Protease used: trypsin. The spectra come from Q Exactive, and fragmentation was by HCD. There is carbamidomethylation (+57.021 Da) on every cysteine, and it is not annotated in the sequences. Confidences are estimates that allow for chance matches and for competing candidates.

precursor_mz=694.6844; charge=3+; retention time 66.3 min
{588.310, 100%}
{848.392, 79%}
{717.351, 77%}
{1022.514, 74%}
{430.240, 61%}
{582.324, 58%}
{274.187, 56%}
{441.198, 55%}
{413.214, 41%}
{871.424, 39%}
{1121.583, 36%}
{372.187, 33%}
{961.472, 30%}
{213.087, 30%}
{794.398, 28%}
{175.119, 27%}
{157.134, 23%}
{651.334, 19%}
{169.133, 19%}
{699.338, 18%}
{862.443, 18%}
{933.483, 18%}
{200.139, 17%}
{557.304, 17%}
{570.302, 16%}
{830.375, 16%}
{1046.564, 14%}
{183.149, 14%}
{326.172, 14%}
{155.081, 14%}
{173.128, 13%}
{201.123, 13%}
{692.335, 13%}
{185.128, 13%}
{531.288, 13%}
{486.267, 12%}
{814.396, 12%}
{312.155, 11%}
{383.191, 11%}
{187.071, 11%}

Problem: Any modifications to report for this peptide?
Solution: No, none to report.

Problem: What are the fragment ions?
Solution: y1+ +R (175.119); y4+ +PGT (430.240); y5+ +T (531.288); y6+ +G (588.310); y7+ +E (717.351); y8+ +M (848.392); y9+ +L (961.472); b2+ +KA (200.139); b4+ +GD (372.187); b6+ +PL (582.324); b8+ +PD (794.398); b10+ +ID (1022.514); b11+ +V (1121.583); y4-NH3+ (413.214); y6-H2O+ (570.302); y7-H2O+ (699.338); y8-H2O+ (830.375); int(PG) (155.081); int(EG) (187.071); int(DP) (213.087); int(DPL) (326.172); int(GDPL) (383.191); int(PDID) (441.198); int(PLPDID) (651.334)

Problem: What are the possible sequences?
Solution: KAGDPLPDIDVLMEGTPGTR (probable)

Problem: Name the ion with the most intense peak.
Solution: m/z 588.310 represents y6+, namely the last 6 residues (GTPGTR), charge 1+.

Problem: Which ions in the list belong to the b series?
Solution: b2, b4, b6, b8, b10 and b11.

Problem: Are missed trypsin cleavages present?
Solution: It contains 1, located after K1.